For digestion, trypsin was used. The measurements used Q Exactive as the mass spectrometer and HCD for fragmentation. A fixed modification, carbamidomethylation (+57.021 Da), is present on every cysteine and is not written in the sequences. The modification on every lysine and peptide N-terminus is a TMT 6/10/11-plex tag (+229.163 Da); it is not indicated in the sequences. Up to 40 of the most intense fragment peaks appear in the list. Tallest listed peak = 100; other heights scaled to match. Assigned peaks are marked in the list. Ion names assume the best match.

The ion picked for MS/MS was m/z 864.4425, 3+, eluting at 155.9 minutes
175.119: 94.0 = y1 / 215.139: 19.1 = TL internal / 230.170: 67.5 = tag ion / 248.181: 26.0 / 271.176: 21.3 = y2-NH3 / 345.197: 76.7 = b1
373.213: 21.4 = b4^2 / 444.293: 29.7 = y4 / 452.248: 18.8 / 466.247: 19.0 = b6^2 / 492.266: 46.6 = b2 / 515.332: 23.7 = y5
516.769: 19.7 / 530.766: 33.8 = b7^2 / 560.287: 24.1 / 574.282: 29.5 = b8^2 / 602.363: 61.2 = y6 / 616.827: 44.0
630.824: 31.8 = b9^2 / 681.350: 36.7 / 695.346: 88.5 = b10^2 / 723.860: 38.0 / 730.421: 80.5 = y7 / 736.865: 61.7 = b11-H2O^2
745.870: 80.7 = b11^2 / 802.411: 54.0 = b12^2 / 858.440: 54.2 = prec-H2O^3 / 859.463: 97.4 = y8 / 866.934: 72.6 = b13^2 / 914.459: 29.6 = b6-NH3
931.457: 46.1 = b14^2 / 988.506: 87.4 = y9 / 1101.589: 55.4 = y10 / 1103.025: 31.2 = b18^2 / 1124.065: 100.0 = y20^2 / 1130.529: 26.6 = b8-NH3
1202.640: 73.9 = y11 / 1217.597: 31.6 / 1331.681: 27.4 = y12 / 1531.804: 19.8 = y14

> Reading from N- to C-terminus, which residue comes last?
Arginine, symbol R.

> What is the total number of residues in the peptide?
It contains 21 residues.

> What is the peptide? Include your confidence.
DFPRGEESLETLEEQSAGVIR, probability 0.99

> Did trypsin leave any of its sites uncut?
1; cleavage was missed after R4.

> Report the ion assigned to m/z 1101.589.
m/z 1101.589, ion y10, the last 10 residues (LEEQSAGVIR), charge 1+.

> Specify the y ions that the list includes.
y1, y4, y5, y6, y7, y8, y9, y10, y11, y12, y14 and y20.